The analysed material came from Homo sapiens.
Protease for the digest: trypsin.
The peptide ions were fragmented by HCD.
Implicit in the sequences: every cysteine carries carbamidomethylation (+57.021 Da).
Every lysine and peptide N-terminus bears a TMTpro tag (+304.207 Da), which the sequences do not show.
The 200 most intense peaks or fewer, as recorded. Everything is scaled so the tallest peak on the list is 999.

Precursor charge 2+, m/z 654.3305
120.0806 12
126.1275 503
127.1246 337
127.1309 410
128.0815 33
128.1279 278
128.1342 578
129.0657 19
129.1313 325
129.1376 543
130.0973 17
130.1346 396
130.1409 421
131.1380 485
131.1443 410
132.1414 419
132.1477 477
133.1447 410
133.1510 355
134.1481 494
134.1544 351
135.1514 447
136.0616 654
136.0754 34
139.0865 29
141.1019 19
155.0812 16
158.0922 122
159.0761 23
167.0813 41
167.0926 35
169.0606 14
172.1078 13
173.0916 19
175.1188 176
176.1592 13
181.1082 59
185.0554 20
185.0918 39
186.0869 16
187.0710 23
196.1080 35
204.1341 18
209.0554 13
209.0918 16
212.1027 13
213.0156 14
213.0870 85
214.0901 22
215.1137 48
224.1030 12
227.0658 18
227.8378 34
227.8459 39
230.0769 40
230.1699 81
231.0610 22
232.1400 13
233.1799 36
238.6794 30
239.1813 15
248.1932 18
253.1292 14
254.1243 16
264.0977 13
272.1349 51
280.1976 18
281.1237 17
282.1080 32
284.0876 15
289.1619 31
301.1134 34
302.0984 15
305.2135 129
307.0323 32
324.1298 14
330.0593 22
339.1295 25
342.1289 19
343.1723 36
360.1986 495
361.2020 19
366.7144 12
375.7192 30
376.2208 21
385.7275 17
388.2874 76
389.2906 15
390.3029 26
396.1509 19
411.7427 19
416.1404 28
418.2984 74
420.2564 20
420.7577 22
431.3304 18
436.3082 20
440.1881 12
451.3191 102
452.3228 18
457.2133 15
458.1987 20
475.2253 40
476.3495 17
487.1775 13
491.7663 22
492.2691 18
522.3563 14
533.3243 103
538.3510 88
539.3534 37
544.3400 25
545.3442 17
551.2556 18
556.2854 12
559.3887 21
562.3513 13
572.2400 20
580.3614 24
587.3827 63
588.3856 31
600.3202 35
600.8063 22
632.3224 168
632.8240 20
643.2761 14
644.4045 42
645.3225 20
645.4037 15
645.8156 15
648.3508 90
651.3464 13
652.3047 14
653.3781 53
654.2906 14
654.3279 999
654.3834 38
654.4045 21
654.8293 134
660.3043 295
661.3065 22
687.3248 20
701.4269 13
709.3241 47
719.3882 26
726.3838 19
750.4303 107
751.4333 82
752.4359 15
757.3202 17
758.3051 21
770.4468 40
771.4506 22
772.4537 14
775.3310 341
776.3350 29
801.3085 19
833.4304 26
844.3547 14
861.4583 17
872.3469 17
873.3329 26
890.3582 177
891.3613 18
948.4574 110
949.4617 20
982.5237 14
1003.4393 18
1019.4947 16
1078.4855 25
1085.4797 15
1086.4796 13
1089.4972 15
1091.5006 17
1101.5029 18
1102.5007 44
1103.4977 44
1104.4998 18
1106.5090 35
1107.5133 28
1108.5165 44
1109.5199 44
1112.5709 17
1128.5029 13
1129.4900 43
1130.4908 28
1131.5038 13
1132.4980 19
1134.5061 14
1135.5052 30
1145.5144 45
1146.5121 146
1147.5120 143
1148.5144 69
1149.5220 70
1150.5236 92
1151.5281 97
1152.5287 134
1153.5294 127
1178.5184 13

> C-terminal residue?
Arginine, written R.

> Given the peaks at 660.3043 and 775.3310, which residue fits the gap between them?
The peaks are 115.0267 apart, matching aspartate (D) with residue mass 115.0269.

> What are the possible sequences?
LDDANDAGGR
ID confidence: 0.99

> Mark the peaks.
mz,ion
654.33,precursor(2+)
128.13,reporter
129.14,reporter
126.13,reporter
360.20,y4
134.15,reporter
131.14,reporter
132.15,reporter
135.15,reporter
130.14,reporter
132.14,reporter
127.13,reporter
131.14,reporter
133.14,reporter
130.13,reporter
133.15,reporter
134.15,reporter
775.33,y8
127.12,reporter
129.13,reporter
660.30,y7
128.13,reporter
890.36,y9
175.12,y1
654.83,precursor(2+) 13C
305.21,cleaved tag
158.09,y1-NH3
948.46,b6
533.32,b2
648.35,b3
418.30,b1
272.13,y3-NH3
215.11,y2-NH3
475.23,y5
343.17,y4-NH3
301.11,internal-DAN
289.16,y3
776.34,y8 13C
416.14,internal-DDAN
390.30,a1
719.39,b4
833.43,b5
873.33,y9-NH3
661.31,y7 13C
758.31,y8-NH3
949.46,b6 13C
645.32,precursor-H2O(2+)
572.24,y6-NH3
458.20,y5-NH3
361.20,y4 13C
891.36,y9 13C
757.32,y8-H2O
872.35,y9-H2O
1019.49,b7
186.09,internal-AGG
645.82,precursor-NH3(2+)
457.21,y5-H2O
302.10,internal-DDA
643.28,y7-NH3
232.14,y2

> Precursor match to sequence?
The expected m/z is 654.3292, making the error +2.0 ppm.

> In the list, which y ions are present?
y1, y2, y3, y4, y5, y7, y8 and y9.